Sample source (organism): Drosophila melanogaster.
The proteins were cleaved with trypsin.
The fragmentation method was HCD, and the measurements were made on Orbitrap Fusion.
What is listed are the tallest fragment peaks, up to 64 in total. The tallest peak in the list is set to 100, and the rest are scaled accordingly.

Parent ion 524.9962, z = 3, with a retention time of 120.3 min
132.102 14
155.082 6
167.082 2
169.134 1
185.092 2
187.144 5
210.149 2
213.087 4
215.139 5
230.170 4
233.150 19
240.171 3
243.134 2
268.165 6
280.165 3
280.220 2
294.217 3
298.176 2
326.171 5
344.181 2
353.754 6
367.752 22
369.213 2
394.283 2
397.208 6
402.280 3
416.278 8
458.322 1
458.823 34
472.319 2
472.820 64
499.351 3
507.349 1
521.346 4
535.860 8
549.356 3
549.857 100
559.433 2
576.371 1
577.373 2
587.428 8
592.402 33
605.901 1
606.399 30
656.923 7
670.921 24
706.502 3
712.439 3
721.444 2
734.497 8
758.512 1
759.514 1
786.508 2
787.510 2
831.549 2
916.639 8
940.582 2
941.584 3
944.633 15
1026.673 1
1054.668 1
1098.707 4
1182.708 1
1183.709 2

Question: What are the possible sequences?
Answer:
1. (tmt)-K(tmt)FPLPGLETL - confident, 99%

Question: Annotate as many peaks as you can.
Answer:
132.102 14 y1
155.082 6 internal PG
167.082 2 ?
169.134 1 ?
185.092 2 ?
187.144 5 ?
210.149 2 ?
213.087 4 ?
215.139 5 y2-H2O
230.170 4 whole tag
233.150 19 y2
240.171 3 ?
243.134 2 internal LE
268.165 6 internal LPG
280.165 3 ?
280.220 2 ?
294.217 3 b1++
298.176 2 ?
326.171 5 ?
344.181 2 y3-H2O
353.754 6 ?
367.752 22 b2++
369.213 2 ?
394.283 2 ?
397.208 6 internal PGLE
402.280 3 ?
416.278 8 b3++
458.322 1 ?
458.823 34 ?
472.319 2 ?
472.820 64 b4++
499.351 3 ?
507.349 1 ?
521.346 4 b5++
535.860 8 ?
549.356 3 ?
549.857 100 b6++
559.433 2 a1
576.371 1 ?
577.373 2 ?
587.428 8 b1
592.402 33 ?
605.901 1 ?
606.399 30 b7++
656.923 7 ?
670.921 24 b8++
706.502 3 a2
712.439 3 b9-H2O++
721.444 2 b9++
734.497 8 b2
758.512 1 ?
759.514 1 ?
786.508 2 ?
787.510 2 ?
831.549 2 b3
916.639 8 a4
940.582 2 ?
941.584 3 ?
944.633 15 b4
1026.673 1 ?
1054.668 1 ?
1098.707 4 b6
1182.708 1 ?
1183.709 2 ?

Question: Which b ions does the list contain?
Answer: b1, b2, b3, b4, b5, b6, b7, b8 and b9.

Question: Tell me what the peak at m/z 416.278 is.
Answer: Ion b3++ is the peak at m/z 416.278: the first 3 residues (KFP), charge 2+.

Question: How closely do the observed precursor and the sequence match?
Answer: m/z (calc) = 524.9970; error = -1.6 ppm.